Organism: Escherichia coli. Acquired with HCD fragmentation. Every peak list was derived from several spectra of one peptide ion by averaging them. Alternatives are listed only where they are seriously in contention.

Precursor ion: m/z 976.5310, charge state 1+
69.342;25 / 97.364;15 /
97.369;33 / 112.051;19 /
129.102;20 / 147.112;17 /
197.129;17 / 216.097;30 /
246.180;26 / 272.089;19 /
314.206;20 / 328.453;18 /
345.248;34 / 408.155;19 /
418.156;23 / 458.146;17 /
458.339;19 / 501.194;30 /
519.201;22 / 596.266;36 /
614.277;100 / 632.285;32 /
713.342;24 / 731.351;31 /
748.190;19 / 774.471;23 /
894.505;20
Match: SDSQTLVVK - 0.99
PTMs: none | Molecular formula: C41H73N11O16 | Theoretical neutral mass: 975.5237 Da | Cleavages seen: 6 of 8 | From protein: Glutamate 5-kinase (proB, P0A7B5) | Protein positions: 2-10 | Protein's organism: Escherichia coli
Fragment assignments:
| m/z | ion |
|---|---|
| 129.102 | y1-H2O |
| 147.112 | y1 |
| 216.097 | internal-SQ |
| 246.180 | y2 |
| 314.206 | internal-TLV |
| 345.248 | y3 |
| 418.156 | b4 |
| 458.339 | y4 |
| 501.194 | b5-H2O |
| 519.201 | b5 |
| 614.277 | b6-H2O |
| 632.285 | b6 |
| 713.342 | b7-H2O |
| 731.351 | b7 |
| 774.471 | y7 |